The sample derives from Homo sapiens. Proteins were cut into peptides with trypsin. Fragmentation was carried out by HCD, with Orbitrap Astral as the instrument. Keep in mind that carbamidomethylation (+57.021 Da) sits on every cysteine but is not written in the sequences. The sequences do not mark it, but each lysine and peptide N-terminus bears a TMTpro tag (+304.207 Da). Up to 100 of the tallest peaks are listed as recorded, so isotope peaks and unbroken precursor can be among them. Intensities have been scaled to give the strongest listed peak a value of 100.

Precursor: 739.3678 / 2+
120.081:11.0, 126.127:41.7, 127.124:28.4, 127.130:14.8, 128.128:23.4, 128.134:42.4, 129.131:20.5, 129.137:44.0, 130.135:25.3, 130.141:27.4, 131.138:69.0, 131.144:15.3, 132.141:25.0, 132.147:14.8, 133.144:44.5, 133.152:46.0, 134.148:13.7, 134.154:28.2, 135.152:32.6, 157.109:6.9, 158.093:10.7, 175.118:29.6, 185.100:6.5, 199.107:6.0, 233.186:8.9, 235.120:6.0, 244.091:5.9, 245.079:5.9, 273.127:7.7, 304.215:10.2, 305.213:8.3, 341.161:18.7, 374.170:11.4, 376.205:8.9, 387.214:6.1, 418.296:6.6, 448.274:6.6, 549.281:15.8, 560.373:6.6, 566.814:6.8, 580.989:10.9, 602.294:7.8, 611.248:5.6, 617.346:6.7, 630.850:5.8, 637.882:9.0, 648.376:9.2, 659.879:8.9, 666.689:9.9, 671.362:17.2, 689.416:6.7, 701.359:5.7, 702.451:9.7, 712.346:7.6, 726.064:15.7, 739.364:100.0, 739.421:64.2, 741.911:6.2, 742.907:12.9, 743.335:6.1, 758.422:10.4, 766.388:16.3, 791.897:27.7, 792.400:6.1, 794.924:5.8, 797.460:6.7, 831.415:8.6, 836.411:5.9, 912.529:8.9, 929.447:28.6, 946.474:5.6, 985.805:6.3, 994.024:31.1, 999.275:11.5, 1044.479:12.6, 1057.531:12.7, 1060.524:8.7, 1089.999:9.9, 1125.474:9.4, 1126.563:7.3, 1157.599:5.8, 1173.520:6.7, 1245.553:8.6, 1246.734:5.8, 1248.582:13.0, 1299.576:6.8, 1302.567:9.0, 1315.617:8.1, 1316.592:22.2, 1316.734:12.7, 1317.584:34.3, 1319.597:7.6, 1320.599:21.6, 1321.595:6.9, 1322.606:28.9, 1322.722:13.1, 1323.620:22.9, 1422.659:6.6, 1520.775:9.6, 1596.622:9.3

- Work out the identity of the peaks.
  y1 +R	175.118
y6	766.388
y7 +Y	929.447
y8 +D	1044.479
b2 +ED	549.281
b3 +Y	712.346
y1-H2O	157.109
y1-NH3	158.093
y3-NH3	376.205
y5-NH3	602.294
precursor^2	739.364
immonium F	120.081
tag ion	305.213
reporter ion	126.127
reporter ion	127.124
reporter ion	127.130
reporter ion	128.128
reporter ion	128.134
reporter ion	129.131
reporter ion	129.137
reporter ion	130.135
reporter ion	130.141
reporter ion	131.138
reporter ion	131.144
reporter ion	132.141
reporter ion	132.147
reporter ion	133.144
reporter ion	133.152
reporter ion	134.148
reporter ion	134.154
reporter ion	135.152

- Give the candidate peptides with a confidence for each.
  EDYFPEFAR (99%)